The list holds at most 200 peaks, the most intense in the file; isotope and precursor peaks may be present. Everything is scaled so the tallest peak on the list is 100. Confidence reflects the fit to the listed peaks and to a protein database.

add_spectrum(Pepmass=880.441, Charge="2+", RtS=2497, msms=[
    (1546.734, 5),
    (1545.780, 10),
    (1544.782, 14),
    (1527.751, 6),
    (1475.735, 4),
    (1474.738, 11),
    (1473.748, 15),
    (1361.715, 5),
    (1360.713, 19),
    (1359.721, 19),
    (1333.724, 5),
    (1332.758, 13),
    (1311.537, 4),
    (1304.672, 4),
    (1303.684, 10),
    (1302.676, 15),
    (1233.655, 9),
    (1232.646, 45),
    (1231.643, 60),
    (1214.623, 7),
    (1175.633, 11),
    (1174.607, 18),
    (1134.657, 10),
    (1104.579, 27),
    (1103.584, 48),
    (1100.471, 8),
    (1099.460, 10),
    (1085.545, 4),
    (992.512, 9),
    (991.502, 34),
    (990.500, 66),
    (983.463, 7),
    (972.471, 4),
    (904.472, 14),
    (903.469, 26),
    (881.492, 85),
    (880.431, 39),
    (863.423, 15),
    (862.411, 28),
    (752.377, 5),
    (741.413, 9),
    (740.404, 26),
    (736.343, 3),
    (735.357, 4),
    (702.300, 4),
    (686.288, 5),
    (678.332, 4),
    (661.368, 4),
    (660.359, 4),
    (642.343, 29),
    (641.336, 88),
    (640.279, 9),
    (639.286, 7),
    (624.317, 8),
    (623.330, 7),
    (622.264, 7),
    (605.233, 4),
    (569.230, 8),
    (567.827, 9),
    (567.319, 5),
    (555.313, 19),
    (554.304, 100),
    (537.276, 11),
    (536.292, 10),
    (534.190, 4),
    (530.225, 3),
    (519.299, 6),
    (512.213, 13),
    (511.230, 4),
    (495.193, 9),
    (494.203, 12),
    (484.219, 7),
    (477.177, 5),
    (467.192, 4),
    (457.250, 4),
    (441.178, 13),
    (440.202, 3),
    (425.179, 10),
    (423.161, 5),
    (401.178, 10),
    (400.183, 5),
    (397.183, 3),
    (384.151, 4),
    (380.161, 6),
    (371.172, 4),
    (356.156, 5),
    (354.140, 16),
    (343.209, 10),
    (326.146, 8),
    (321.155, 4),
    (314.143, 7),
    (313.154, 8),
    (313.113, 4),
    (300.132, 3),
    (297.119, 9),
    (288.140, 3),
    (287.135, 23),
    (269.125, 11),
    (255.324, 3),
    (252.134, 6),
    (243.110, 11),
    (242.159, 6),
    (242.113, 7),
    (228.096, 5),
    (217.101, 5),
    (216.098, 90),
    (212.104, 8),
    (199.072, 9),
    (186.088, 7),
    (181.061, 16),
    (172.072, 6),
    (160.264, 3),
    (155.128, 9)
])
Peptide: SQANGAGALSYVSPNTSK[+8.0142]
How sure: 99%
Alternative assignments: none close
Modifications: a heavy SILAC label on K18
Molecular formula: C67[13C]6H118N20[15N]2O28
Bond coverage: 15 of 17
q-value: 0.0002
Order not shown by the fragments: S1-Q2, G7-A8
Assigned peaks: 155.128 -> y(1) | 242.159 -> y(2) | 343.209 -> y(3) | 457.250 -> y(4) | 554.304 -> y(5) | 641.336 -> y(6) | 740.404 -> y(7) | 903.469 -> y(8) | 990.500 -> y(9) | 1103.584 -> y(10) | 1231.643 -> y(12) | 1302.676 -> y(13) | 1473.748 -> y(15) | 1544.782 -> y(16) | 216.098 -> b(2) | 287.135 -> b(3) | 401.178 -> b(4) | 536.292 -> y(5)-H2O | 537.276 -> y(5)-NH3 | 623.330 -> y(6)-H2O | 1214.623 -> y(12)-NH3 | 1527.751 -> y(16)-NH3 | 199.072 -> b(2)-NH3 | 269.125 -> b(3)-H2O | 384.151 -> b(4)-NH3 | 441.178 -> b(5)-NH3 | 511.230 -> b(6)-H2O | 512.213 -> b(6)-NH3 | 569.230 -> b(7)-NH3 | 639.286 -> b(8)-H2O | 752.377 -> b(9)-H2O | 172.072 -> internal-NG | 186.088 -> internal-AN | 212.104 -> internal-PN | 243.110 -> internal-ANG | 300.132 -> internal-NGAG | 313.154 -> internal-PNT | 400.183 -> internal-SPNT | 217.101 -> b(2) isotope | 288.140 -> b(3) isotope | 642.343 -> y(6) isotope | 741.413 -> y(7) isotope | 904.472 -> y(8) isotope | 991.502 -> y(9) isotope | 992.512 -> y(9) 2nd isotope | 1104.579 -> y(10) isotope | 1232.646 -> y(12) isotope | 1233.655 -> y(12) 2nd isotope | 1303.684 -> y(13) isotope | 1545.780 -> y(16) isotope

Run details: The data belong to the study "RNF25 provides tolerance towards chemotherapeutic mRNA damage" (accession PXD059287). Species sampled: Homo sapiens. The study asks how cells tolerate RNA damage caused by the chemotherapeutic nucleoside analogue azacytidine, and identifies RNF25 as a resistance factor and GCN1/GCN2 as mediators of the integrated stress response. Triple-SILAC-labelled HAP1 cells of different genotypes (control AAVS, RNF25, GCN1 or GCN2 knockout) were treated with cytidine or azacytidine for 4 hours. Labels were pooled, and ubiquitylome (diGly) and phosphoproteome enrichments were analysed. Conditions of this sample: strain: HAP1; material: cells; dose: 5 µM; time: 4 hours; extract: diGly (ubiquitin remnant) peptide enrichment. Proteins were digested with trypsin. Instrument and fragmentation method: Q Exactive Plus, HCD.